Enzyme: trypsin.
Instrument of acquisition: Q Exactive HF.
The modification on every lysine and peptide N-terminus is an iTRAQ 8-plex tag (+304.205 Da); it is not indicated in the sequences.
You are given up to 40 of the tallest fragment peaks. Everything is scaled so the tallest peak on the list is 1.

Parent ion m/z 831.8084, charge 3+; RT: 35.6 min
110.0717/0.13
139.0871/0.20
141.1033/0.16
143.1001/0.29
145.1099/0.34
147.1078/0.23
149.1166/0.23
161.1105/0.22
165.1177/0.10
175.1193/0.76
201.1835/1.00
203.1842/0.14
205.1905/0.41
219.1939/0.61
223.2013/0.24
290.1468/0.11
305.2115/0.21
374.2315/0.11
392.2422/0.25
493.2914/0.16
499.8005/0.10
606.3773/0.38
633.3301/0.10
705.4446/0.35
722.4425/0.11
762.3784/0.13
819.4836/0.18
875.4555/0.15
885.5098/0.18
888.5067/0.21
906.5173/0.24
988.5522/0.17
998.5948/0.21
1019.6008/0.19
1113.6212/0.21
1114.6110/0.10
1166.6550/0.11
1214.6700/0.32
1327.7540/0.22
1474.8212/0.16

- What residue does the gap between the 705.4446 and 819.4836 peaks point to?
  A residue mass of 114.0429, that of asparagine (N), matches the observed gap of 114.0390.

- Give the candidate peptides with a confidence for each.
  STLVNSLFLTDLYKDR (very high)

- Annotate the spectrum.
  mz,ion
175.1193,y1
290.1468,y2
305.2115,tag ion
392.2422,b1
493.2914,b2
499.8005,y5++
606.3773,b3
705.4446,b4
722.4425,y3
819.4836,b5
885.5098,y4
888.5067,b6-H2O
906.5173,b6
998.5948,y5
1019.6008,b7
1113.6212,y6
1214.6700,y7
1327.7540,y8
1474.8212,y9

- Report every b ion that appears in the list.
  b1, b2, b3, b4, b5, b6 and b7.

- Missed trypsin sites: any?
  1; cleavage was missed after K14.

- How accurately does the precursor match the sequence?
  Calculation gives m/z 831.8106, hence an error of -2.7 ppm.